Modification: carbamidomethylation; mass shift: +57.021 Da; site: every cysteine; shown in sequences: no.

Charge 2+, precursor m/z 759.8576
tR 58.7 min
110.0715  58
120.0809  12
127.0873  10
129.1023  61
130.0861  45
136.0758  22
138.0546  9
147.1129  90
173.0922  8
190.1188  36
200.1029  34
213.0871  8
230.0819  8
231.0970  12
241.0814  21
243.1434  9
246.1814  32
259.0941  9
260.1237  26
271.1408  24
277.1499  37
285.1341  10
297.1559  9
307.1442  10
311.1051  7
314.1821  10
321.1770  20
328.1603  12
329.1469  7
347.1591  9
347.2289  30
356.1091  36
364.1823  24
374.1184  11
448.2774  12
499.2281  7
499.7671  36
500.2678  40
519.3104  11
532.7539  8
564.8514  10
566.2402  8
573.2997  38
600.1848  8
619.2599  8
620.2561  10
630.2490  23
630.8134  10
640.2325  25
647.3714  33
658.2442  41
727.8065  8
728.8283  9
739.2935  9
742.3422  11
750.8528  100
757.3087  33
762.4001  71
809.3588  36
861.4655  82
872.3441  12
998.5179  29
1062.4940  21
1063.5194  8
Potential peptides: {"EEDFHVDQATTVK": "99%"}
Modified residues: none
Molecular formula: C65H99N17O25
Backbone bonds with an ion: 11 of 12
Assignments:
  110.07 imm(H)
  120.08 imm(F)
  129.10 y1-H2O
  130.09 y1-NH3
  147.11 y1
  173.09 internal AT
  200.10 internal QA
  231.10 a2
  241.08 b2-H2O
  246.18 y2
  259.09 b2
  285.13 internal FH
  347.23 y3
  356.11 b3-H2O
  374.12 b3
  448.28 y4
  499.23 internal DFHV
  499.77 y9 2+
  500.27 y9 2+ M+1
  519.31 y5
  573.30 y10 2+
  630.25 a5
  630.81 y11 2+
  640.23 b5-H2O
  647.37 y6
  658.24 b5
  739.29 b6-H2O
  750.85 precursor-H2O 2+
  757.31 b6
  762.40 y7
  861.47 y8
  872.34 b7
  998.52 y9

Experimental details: The sample was sourced from Macaca mulatta. Sample conditions: material: cerebrospinal fluid. Protein cleavage by trypsin. The fragmentation method was HCD, and the measurements were made on Q Exactive.